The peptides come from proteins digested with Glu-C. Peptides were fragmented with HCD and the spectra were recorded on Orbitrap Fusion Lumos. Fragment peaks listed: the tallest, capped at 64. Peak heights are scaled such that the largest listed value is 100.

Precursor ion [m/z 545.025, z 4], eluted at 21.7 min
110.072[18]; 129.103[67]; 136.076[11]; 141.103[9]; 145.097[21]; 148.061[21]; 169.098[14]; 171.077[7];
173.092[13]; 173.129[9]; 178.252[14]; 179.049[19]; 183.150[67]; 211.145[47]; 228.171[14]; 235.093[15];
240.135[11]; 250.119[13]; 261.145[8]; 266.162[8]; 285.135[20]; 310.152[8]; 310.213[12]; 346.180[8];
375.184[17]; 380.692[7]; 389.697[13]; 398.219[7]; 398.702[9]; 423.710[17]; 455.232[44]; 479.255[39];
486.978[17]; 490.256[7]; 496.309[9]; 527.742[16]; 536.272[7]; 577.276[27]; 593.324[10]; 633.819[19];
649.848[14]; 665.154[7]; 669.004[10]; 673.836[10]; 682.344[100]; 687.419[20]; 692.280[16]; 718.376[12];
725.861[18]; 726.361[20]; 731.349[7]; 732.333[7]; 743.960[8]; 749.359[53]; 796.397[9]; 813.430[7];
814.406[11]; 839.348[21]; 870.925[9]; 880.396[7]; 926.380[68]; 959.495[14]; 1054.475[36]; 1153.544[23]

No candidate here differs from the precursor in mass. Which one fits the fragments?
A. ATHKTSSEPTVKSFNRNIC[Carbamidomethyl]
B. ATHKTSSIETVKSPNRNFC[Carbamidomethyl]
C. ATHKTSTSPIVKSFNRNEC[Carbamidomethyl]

Option C, ATHKTSTSPIVKSFNRNEC[Carbamidomethyl]. Matched b and y fragment ions: 4 for A, 4 for B and 16 for C.

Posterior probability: 99%
Ions assigned: y11 2+ (682.344), y7 (926.380), internal PI-CO (183.150), internal PI (211.145), y11 3+ (455.232), y8 (1054.475), y9 2+ (577.276), y9 (1153.544), y6 (839.348), a2 (145.097), precursor 3+ (726.361), y10 2+ (633.819), y1 (179.049), immonium H (110.072), y12 2+ (725.861), y5 (692.280), y8 2+ (527.742), internal VK (228.171), b2 (173.092), internal PIV (310.213), b8 (814.406), y17 3+ (669.004), y11-NH3 2+ (673.836), b8-H2O 2+ (398.702), b8-H2O (796.397), internal HK (266.162), b5-H2O 2+ (261.145), b3 (310.152)